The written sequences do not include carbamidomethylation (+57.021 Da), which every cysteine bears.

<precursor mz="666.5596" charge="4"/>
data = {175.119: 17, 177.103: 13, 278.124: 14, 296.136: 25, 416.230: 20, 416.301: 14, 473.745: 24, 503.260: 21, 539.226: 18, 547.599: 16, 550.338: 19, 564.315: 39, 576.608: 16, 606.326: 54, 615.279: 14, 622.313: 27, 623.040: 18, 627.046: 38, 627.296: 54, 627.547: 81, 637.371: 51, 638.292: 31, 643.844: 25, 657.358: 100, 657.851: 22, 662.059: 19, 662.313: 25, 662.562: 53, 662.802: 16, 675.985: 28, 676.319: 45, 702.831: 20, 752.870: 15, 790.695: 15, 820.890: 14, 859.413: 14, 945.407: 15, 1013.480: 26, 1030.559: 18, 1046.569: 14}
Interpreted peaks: y22(4+)+2i at 627.547, y22(4+)+i at 627.296, prec-NH3(4+)+i at 662.562, y5 at 637.371, y18(3+)+i at 676.319, y22(4+) at 627.046, b6 at 638.292, y18(3+) at 675.985, y18(2+) at 1013.480, prec-NH3(4+) at 662.313, b3 at 296.136, y8(2+) at 473.745, y7(2+) at 416.230, y12(2+) at 702.831, y4 at 550.338, prec-H2O(4+) at 662.059, b5 at 539.226, y1 at 175.119, y15(3+) at 576.608, y14(3+) at 547.599, b18(2+) at 945.407, y14(2+) at 820.890, b3-H2O at 278.124, y23(3+) at 859.413
ID: SAHENVPNSSHVDVEDDGHSIYVR
How sure: very high
Chemical formula: C111H167N35O42; Calculated mass: 2662.2008 Da; Error: +3.2 ppm; Peptide ends: one end was not made by the enzyme; Stretches of unproven order: E4-N5, P7-S9, H11-V12, D13-D16, I21-V23

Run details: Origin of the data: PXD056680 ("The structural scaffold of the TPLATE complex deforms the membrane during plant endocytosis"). The sample material stems from Arabidopsis thaliana. Proteolysis: trypsin.